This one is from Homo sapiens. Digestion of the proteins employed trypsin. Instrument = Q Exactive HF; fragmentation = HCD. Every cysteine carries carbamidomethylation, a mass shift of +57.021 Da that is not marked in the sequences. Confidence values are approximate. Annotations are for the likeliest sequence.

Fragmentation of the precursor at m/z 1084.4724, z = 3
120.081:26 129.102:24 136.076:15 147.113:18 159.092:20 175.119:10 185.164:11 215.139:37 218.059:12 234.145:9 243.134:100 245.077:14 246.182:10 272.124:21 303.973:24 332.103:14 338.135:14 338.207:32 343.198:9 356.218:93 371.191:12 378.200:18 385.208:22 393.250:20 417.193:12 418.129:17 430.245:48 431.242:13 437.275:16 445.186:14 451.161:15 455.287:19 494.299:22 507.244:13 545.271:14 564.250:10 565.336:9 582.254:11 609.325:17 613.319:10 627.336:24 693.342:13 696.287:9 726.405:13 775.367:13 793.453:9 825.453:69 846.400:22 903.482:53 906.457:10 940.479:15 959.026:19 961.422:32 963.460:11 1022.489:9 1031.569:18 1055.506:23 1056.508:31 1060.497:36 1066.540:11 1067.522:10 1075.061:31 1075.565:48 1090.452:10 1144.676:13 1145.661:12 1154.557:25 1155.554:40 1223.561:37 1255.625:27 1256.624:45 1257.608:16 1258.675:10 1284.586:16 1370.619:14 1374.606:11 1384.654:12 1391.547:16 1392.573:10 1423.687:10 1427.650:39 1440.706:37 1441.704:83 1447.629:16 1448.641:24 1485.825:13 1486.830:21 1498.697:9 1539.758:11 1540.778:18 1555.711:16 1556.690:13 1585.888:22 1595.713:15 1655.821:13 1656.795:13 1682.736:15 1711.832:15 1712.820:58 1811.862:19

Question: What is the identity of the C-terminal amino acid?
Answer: Lysine, K.

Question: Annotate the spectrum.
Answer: 120.08 imm. F | 129.10 y1-H2O | 136.08 imm. Y | 147.11 y1 | 159.09 imm. W | 218.06 b2 | 332.10 b3 | 417.19 a4 | 430.25 y3 | 445.19 b4 | 545.27 y4 | 696.29 b12^2 | 775.37 y6 | 846.40 y7 | 961.42 y8 | 1060.50 y9 | 1090.45 b10 | 1223.56 y10 | 1370.62 y11 | 1391.55 b12 | 1427.65 y12 | 1498.70 y13 | 1555.71 y14

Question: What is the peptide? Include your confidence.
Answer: GCNIKGEDESWDFGTGAGFYVDATEDPWK (confidence 0.99)

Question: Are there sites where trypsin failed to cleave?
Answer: Yes, 1; the enzyme did not cut after K5.

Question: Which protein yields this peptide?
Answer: S-formylglutathione hydrolase (ESD, P10768), residues 87 to 115.

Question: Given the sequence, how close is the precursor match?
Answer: The m/z should be 1084.4681 in theory, so the error is +3.9 ppm.